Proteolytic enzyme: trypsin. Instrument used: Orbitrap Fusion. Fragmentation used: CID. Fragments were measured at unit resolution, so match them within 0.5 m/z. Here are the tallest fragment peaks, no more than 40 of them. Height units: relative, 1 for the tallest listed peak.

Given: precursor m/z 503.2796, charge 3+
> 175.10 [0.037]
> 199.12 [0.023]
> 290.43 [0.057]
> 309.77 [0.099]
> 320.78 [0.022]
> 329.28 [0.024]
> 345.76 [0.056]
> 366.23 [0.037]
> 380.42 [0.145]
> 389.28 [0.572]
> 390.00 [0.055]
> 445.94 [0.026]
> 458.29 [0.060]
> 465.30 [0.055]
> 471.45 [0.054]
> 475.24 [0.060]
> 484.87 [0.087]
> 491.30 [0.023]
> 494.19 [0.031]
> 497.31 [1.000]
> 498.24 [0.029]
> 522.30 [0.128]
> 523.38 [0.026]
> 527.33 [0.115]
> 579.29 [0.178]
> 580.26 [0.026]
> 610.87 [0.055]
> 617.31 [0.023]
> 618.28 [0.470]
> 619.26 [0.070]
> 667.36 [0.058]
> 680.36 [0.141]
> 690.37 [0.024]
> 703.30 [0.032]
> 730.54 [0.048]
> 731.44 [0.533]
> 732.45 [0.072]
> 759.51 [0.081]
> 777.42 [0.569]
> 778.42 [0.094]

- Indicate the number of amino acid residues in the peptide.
  Its length is 11 residues.

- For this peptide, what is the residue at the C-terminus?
  Arginine (R)

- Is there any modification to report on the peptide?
  Yes, record a TMT 6/10/11-plex tag on the N-terminus and carbamidomethylation on C3.

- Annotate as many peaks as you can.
  175.10: y_1
522.30: y_4
579.29: y_5
680.36: y_6
777.42: y_7
389.28: y_7++
445.94: y_8++
329.28: b_1
458.29: b_2
618.28: b_3
309.77: b_3++
731.44: b_4
465.30: b_6++
610.87: b_9++
667.36: b_10++
759.51: y_7-H2O
380.42: y_7-H2O++
484.87: b_7-H2O++
497.31: precursor-H2O+++
523.38: y_4 13C
580.26: y_5 13C
619.26: b_3 13C
732.45: b_4 13C
778.42: y_7 13C

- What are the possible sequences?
  (+229.16)-VEC(+57.02)LPTGPHIR 0.99

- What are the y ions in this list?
  y1, y4, y5, y6, y7 and y8.

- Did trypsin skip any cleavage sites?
  Missed cleavages: none.